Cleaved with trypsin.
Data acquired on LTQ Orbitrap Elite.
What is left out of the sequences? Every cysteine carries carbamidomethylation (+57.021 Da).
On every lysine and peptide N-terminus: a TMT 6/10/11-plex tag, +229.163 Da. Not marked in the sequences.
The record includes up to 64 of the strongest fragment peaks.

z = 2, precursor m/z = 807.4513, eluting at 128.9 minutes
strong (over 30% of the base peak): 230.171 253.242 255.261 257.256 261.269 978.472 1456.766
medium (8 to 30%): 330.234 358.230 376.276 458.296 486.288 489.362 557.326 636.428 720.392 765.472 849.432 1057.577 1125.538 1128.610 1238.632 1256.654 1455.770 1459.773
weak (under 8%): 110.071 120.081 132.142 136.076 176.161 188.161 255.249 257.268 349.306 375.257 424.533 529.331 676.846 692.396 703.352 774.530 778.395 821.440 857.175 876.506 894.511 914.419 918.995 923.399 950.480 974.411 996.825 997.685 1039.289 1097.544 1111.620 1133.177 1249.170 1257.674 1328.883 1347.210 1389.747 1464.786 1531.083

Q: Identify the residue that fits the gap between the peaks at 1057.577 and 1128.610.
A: The step is 71.033; alanine (A) has residue mass 71.037 and matches it.

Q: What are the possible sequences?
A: {"QQAYEEFLK": "very strong, 99%"}

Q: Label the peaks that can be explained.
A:
- 376.28: y1
- 489.36: y2
- 636.43: y3
- 765.47: y4
- 894.51: y5
- 1057.58: y6
- 1128.61: y7
- 358.23: b1
- 486.29: b2
- 557.33: b3
- 720.39: b4
- 849.43: b5
- 978.47: b6
- 1125.54: b7
- 1238.63: b8
- 876.51: y5-18
- 703.35: b4-17
- 330.23: a1
- 458.30: a2
- 529.33: a3
- 692.40: a4
- 821.44: a5
- 950.48: a6
- 1097.54: a7
- 120.08: imm F
- 136.08: imm Y
- 230.17: cleaved tag